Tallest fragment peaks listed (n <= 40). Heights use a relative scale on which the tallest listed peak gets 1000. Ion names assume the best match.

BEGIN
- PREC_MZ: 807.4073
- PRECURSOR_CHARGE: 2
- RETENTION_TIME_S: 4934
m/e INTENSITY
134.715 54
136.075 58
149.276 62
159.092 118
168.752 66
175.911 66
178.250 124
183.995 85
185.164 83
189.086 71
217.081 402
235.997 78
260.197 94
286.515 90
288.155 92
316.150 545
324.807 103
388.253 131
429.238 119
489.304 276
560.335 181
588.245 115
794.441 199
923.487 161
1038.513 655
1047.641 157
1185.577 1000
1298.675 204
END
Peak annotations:
260.197  y(2) +IK
388.253  y(3) +Q
489.304  y(4) +T
560.335  y(5) +A
794.441  y(7) +AY
923.487  y(8) +E
1038.513  y(9) +D
1185.577  y(10) +F
1298.675  y(11) +L
217.081  b(2) +TD
316.150  b(3) +V
429.238  b(4) +L
189.086  a(2)
288.155  a(3)
136.075  imm Y
Suggested sequence: TDVLFDEAYATQIK, probability 0.99
PTMs: none; Calculated monoisotopic mass: 1612.7985 Da; Precursor mass error: +1.0 ppm; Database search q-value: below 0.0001; Measured neutral mass: 1612.800 Da; Order taken from the database: T1-D2, A8-Y9, I13-K14

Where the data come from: Sampled organism(s): Staphylococcus aureus. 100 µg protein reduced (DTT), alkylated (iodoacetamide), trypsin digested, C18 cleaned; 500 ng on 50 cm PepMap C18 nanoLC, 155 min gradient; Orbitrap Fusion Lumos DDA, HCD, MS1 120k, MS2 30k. Proteolysis was carried out with trypsin. Tandem mass spectra were obtained on Orbitrap Fusion Lumos.